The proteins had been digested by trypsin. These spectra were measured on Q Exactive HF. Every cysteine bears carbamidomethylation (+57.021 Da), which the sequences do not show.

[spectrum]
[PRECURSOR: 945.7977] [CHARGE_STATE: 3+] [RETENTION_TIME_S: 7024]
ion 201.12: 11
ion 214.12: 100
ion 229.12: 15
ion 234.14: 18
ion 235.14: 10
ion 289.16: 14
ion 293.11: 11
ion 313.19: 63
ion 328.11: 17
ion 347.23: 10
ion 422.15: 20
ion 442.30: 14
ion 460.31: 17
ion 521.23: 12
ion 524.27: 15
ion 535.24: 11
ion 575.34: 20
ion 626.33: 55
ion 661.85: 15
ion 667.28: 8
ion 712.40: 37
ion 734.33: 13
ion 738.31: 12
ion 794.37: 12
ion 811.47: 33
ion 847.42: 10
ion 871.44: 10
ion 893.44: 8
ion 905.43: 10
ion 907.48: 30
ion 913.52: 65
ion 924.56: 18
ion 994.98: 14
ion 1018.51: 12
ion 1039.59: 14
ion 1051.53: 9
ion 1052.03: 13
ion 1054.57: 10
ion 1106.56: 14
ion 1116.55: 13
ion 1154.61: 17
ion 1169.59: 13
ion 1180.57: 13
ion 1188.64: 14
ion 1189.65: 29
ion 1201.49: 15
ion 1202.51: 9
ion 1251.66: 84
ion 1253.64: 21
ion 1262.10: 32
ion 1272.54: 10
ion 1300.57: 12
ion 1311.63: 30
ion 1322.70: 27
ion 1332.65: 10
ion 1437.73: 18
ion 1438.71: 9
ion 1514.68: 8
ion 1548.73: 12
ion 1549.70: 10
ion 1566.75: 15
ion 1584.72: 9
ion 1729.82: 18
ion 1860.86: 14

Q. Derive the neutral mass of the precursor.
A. By the relation M = (m/z − 1.00728) × 3, M is 2834.371 Da.

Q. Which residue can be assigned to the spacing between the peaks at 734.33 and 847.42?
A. For a gap of 113.09, the match is leucine or isoleucine (L/I), with residue mass 113.08.

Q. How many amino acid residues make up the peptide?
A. The peptide is 24 residues long.

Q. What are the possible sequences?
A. NVVYEEIKMYEDAPDDIVHDLLSK (99%)

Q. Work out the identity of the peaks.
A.
  234.14 y2
  347.23 y3
  460.31 y4
  575.34 y5
  712.40 y6
  811.47 y7
  924.56 y8
  1154.61 y10
  1251.66 y11
  626.33 y11(2+)
  1322.70 y12
  661.85 y12(2+)
  1437.73 y13
  1566.75 y14
  1729.82 y15
  1860.86 y16
  994.98 y17(2+)
  1051.53 y18(2+)
  1180.57 y20(2+)
  1262.10 y21(2+)
  1311.63 y22(2+)
  214.12 b2
  313.19 b3
  734.33 b6
  847.42 b7
  1106.56 b9
  1584.72 b13
  442.30 y4-18
  201.12 internal LS
  229.12 internal DI
  293.11 internal YE
  328.11 internal PDD
  422.15 internal YEE
  521.23 internal VYEE
  535.24 internal YEEI
  1052.03 y18(2+) M+1

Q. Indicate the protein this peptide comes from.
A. MlpA (BATR1942_06160, A0ABM5LWN6), residues 121 to 144.

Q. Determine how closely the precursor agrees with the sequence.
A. The calculated value is m/z 945.7968, and the resulting error is +1.0 ppm.